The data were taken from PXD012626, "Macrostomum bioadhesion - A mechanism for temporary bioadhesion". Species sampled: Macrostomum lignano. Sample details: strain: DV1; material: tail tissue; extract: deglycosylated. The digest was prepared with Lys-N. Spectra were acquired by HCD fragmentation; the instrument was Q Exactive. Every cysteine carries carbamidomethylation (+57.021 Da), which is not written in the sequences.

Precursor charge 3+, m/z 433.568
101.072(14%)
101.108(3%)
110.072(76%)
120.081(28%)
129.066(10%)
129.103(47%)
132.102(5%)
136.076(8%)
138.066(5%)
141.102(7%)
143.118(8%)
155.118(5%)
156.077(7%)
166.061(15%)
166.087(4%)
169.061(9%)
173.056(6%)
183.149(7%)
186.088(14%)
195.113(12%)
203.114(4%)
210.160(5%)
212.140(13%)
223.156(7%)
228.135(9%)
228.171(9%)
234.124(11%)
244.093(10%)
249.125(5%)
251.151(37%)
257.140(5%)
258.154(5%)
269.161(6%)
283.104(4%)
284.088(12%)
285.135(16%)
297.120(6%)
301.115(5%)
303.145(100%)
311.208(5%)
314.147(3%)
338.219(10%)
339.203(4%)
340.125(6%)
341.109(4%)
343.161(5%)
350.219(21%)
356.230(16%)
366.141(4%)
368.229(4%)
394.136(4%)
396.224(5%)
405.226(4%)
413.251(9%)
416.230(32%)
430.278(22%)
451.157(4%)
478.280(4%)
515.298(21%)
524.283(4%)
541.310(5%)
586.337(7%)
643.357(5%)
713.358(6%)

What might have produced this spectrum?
{"KVQGQDGAVIHF": "99%"}

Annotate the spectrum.
y2 = 303.15 | imm(H) = 110.07 | IH internal = 251.15 | y3 = 416.23 | imm(F) = 120.08 | y4 = 515.30 | VIH internal = 350.22 | y2-H2O = 285.14 | b3 = 356.23 | imm(Q) = 101.07 | QG internal = 186.09 | b3-H2O = 338.22 | GA internal = 129.07 | QD internal = 244.09 | VQ internal = 228.14 | b4 = 413.25 | b2 = 228.17 | IH-CO internal = 223.16 | y5 = 586.34 | b7 = 713.36 | DG internal = 173.06 | b5 = 541.31 | GQD internal = 301.12 | y6 = 643.36 | y4++ = 258.15 | b2-H2O = 210.16 | b4-NH3 = 396.22 | DGAV internal = 343.16 | y1 = 166.09 | b3-NH3 = 339.20 | b5-NH3 = 524.28 | a1 = 101.11 | QGQ internal = 314.15

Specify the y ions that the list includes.
y1, y2, y3, y4, y5 and y6.